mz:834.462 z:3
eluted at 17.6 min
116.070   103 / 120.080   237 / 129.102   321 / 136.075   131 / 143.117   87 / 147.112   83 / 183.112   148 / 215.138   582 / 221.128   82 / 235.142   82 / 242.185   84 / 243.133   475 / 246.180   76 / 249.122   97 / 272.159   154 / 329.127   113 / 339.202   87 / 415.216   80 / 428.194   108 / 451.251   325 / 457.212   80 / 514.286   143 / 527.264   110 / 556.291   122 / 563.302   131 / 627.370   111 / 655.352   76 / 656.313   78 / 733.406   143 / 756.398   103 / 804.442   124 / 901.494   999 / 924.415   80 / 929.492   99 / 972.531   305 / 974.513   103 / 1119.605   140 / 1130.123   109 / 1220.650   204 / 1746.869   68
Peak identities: 147.112 is y1 +K; 246.180 is y2 +V; 563.302 is y5 +STE; 733.406 is y7 +GL; 804.442 is y8 +A; 901.494 is y9 +P; 451.251 is y9 2+; 972.531 is y10 +A; 1119.605 is y11 +F; 1220.650 is y12 +T; 129.102 is a1; 221.128 is int TF-CO; 242.185 is int IK; 249.122 is int TF; 272.159 is int TGI; 339.202 is int PAGL; 120.080 is immonium F
Matches:
1) [+57.0215]-VETGIIKPGMVVTFAPAGLSTEVK (prob. 30%)
2) VE[+57.0215]TGIIKPGMVVTFAPAGLSTEVK (prob. 5%)
The site of the modification is ambiguous.

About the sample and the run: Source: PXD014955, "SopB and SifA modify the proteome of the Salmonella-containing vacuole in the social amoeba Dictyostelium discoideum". The study's record names Dictyostelium discoideum and Salmonella enterica subsp. enterica serovar Typhimurium str. 14028S. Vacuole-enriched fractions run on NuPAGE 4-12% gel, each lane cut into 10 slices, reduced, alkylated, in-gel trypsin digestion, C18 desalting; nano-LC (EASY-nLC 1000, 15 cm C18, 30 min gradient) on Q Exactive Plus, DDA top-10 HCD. Sample conditions: fraction: gel slice 5. The peptides result from digestion with trypsin. Dissociation method: HCD.